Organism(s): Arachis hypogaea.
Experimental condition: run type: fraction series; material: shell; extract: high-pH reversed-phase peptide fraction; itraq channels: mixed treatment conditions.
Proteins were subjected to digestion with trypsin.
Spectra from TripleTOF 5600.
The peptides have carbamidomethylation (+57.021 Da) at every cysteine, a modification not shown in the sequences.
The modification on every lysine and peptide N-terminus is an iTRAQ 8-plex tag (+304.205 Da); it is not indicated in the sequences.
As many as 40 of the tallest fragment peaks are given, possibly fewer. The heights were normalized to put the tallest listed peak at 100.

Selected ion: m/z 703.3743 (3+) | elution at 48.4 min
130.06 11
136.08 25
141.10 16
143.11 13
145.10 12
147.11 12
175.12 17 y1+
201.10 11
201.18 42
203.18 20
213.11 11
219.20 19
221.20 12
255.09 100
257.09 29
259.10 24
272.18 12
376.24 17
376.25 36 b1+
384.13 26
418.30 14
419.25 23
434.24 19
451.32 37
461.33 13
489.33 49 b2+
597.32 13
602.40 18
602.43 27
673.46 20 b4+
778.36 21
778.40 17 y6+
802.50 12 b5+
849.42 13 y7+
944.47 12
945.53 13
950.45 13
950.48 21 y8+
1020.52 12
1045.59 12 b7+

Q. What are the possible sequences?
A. AIIAEENLTAPFDFPR
Est. probability: 99%

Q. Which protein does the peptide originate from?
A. EF-hand domain-containing protein (Ahy_A05g025851, A0A444Z8W2), residues 51 to 66.

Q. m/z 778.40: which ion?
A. The peak at m/z 778.40 is assigned to y6+, which represents the last 6 residues (PFDFPR), charge 1+.